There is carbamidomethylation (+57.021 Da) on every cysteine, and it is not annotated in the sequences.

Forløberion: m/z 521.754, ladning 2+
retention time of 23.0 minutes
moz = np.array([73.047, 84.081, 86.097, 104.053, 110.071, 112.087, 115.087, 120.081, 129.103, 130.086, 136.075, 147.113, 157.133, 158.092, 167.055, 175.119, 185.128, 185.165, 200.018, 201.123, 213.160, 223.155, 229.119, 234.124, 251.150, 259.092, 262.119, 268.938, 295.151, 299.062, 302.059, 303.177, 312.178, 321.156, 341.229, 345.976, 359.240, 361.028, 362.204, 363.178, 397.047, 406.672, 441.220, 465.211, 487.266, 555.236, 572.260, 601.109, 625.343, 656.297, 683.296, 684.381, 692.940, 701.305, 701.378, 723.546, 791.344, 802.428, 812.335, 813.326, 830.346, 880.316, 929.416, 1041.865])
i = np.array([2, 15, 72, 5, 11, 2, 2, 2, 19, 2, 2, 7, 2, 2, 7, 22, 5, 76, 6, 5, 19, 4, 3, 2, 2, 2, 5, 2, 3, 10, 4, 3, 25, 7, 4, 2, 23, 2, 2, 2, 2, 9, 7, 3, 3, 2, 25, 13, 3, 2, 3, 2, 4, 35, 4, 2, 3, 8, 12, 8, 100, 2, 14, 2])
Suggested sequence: LVEEMEHR
Probability: 99%
Other possibilities: nothing close
PTMs: none; Chemical formula: C43H71N13O15S; Share of listed intensity explained: 71%; Bond coverage: 7 of 7; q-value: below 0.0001; Observed mass: 1041.493 Da; Order not shown by the fragments: none
Annotation: y1 +R 175.12; y2 +H 312.18; y3 +E 441.22; y4 +M 572.26; y5 +E 701.31; y6 +E 830.35; y7 +V 929.42; y7++ 465.21; b2 +LV 213.16; y1-NH3 158.09; y2-NH3 295.15; y4-NH3 555.24; y5-H2O 683.30; y6-H2O 812.34; y6-NH3 813.33; y6-H2O++ 406.67; a2 185.17; int. VE-CO 201.12; int. VE 229.12; int. EE 259.09; imm. L/I 86.10; imm. M 104.05; imm. H 110.07; imm. R-NH3 112.09

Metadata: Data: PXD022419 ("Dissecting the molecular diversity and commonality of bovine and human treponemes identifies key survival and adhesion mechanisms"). Conditions of this sample: organism: Treponema phagedenis; material: cell pellet. Protease for the digest: trypsin. The peptides were measured on Q Exactive.